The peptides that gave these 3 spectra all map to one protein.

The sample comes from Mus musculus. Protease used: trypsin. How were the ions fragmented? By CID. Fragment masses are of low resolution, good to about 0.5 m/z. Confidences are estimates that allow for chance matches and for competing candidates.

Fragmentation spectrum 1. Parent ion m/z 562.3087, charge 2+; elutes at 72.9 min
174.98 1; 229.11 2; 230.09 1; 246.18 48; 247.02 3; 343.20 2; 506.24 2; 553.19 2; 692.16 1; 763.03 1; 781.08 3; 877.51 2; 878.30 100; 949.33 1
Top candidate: [TMT6plex]-IYWADAR
Probability correct: 0.99
Next best: none close
Peak identities: 174.98 y_1 | 229.11 y_2-17 | 246.18 y_2 | 343.20 b_1 | 506.24 b_2 | 553.19 precursor-18(2+) | 781.08 y_6 | 878.30 b_5 | 949.33 b_6

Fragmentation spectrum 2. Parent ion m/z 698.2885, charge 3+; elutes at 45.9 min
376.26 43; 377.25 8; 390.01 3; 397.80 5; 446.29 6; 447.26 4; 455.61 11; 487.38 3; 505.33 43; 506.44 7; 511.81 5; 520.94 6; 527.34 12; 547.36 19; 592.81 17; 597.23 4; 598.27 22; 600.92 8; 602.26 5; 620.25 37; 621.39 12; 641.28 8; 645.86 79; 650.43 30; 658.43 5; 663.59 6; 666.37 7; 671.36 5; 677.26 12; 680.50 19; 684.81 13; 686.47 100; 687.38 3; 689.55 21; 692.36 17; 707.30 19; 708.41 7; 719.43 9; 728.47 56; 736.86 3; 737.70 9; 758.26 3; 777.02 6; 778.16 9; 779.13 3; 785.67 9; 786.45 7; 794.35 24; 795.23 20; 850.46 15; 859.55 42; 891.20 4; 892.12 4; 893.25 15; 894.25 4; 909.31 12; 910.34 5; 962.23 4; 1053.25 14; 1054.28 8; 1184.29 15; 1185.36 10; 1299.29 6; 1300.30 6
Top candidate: [TMT6plex]-C[Carbamidomethyl]DGDTDC[Carbamidomethyl]MDSSDEK[TMT6plex]
Probability correct: 0.99
Next best: none close
Peak identities: 376.26 y_1 | 377.25 y_1 M+1 | 390.01 b_1 | 397.80 y_5(2+) | 505.33 y_2 | 506.44 y_2 M+1 | 511.81 y_7-18(2+) | 520.94 y_7(2+) | 527.34 b_7(2+) | 592.81 b_8(2+) | 600.92 y_8(2+) | 602.26 y_3-18 | 620.25 y_3 | 621.39 y_3 M+1 | 641.28 b_9-18(2+) | 650.43 b_9(2+) | 658.43 y_9(2+) | 677.26 b_4 | 684.81 b_10-18(2+) | 692.36 precursor-18(3+) | 707.30 y_4 | 708.41 y_4 M+1 | 728.47 b_11-18(2+) | 737.70 b_11(2+) | 778.16 b_5 | 779.13 b_5 M+1 | 785.67 b_12-18(2+) or y_12-18(2+) | 794.35 y_5 | 850.46 b_13-18(2+) | 859.55 b_13(2+) | 893.25 b_6 | 894.25 b_6 M+1 | 909.31 y_6 | 910.34 y_6 M+1 | 1053.25 b_7 | 1054.28 b_7 M+1 | 1184.29 b_8 | 1185.36 b_8 M+1 | 1299.29 b_9 | 1300.30 b_9 M+1

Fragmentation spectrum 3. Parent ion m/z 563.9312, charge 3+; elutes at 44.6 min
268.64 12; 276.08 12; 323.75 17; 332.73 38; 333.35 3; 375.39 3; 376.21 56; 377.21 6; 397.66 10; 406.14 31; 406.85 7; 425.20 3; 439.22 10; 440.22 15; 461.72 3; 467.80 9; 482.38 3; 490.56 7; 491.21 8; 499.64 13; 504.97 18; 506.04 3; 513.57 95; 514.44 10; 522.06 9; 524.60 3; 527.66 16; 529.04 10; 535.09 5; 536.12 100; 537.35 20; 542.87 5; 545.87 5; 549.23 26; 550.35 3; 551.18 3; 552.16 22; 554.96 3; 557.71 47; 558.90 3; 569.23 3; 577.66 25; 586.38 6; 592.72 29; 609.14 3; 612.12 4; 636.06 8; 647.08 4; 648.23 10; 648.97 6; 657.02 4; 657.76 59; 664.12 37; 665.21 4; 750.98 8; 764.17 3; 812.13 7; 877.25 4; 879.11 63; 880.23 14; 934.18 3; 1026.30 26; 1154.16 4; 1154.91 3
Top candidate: [TMT6plex]-C[Carbamidomethyl]DMDQFQC[Carbamidomethyl]K[TMT6plex]
Probability correct: 0.99
Next best: none close
Peak identities: 268.64 y_2(2+) | 332.73 y_3(2+) | 376.21 y_1 or b_4(2+) | 406.14 y_4(2+) | 440.22 b_5(2+) | 504.97 b_2 | 506.04 b_2 M+1 | 513.57 b_6(2+) | 527.66 y_6(2+) | 536.12 y_2 | 557.71 precursor-18(3+) | 577.66 b_7(2+) | 636.06 b_3 | 657.76 b_8(2+) | 664.12 y_3 | 665.21 y_3 M+1 | 750.98 b_4 | 879.11 b_5 | 880.23 b_5 M+1 | 1026.30 b_6 | 1154.16 b_7

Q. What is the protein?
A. Prolow-density lipoprotein receptor-related protein 1 (Lrp1, Q91ZX7).